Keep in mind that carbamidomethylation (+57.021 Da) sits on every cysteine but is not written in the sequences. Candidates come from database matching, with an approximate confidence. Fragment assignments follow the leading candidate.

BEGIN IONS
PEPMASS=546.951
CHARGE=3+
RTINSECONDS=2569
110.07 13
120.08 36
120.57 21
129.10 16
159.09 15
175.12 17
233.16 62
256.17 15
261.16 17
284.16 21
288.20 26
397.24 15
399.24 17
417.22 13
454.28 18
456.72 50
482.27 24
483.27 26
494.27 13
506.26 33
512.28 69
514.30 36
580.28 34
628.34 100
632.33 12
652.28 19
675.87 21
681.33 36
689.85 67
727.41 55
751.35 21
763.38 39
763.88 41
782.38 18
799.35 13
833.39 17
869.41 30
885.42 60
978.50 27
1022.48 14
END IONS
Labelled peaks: y6 = 652.28; y7 = 799.35; y8²⁺ = 456.72; y9²⁺ = 506.26; y14²⁺ = 763.38; b6 = 628.34; b7 = 727.41; y1-H2O = 129.10; Imm-F = 120.08; y14²⁺ M+1 = 763.88
Top candidate: IKNSNAVIFGEGFN(+0.98)K
Match probability: 25%
Not ruled out: none close
Neutral mass: 1637.831 Da

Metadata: Peptides were generated by digestion with trypsin. Instrument for these spectra: Orbitrap Ascend.